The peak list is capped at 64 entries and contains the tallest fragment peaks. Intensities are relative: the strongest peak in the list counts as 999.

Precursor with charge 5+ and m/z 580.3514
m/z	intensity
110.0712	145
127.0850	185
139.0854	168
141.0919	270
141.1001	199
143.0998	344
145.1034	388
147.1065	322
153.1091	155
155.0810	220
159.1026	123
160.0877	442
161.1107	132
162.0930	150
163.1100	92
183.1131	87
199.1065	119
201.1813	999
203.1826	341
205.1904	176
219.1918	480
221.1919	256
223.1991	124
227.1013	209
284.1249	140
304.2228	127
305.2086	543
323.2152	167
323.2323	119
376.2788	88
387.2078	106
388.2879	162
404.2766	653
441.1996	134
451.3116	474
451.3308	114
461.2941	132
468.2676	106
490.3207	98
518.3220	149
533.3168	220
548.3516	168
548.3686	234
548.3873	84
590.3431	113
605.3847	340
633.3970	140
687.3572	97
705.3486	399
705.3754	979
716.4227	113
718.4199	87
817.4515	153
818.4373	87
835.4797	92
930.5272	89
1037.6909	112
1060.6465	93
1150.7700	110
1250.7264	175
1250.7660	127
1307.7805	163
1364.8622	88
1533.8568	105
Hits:
* (itraq8)-VEGDIK(itraq8)GPEVDIK(itraq8)GPK(itraq8) (prob. 50%)
* (itraq8)-VEGDLK(itraq8)GPEVDIK(itraq8)GPK(itraq8) (prob. 50%)
The I/L forms fit the peaks equally well.
Observed mass: 2896.721 Da
Interpreted peaks (first sequence): 451.31 y1+ +K(itraq8), 548.37 y2+ +P, 605.38 y3+ +G, 1037.69 y4+ +K(itraq8), 1150.77 y5+ +I, 633.40 y6++ +D, 1364.86 y7+ +V, 404.28 b1+ +(itraq8)-V, 533.32 b2+ +E, 590.34 b3+ +G, 705.38 b4+ +D, 818.44 b5+ +I, 1250.77 b6+ +K(itraq8), 1307.78 b7+ +G, 1533.86 b9+ +PE, 687.36 b4-H2O+, 376.28 a1+, 284.12 internal GPE, 716.42 internal K(itraq8)GPE, 305.21 whole tag

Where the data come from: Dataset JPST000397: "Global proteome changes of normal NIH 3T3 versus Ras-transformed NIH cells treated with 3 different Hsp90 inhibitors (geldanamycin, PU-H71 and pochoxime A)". The sample is from Mus musculus. Proteins were digested with trypsin. The spectra were recorded on TripleTOF 5600.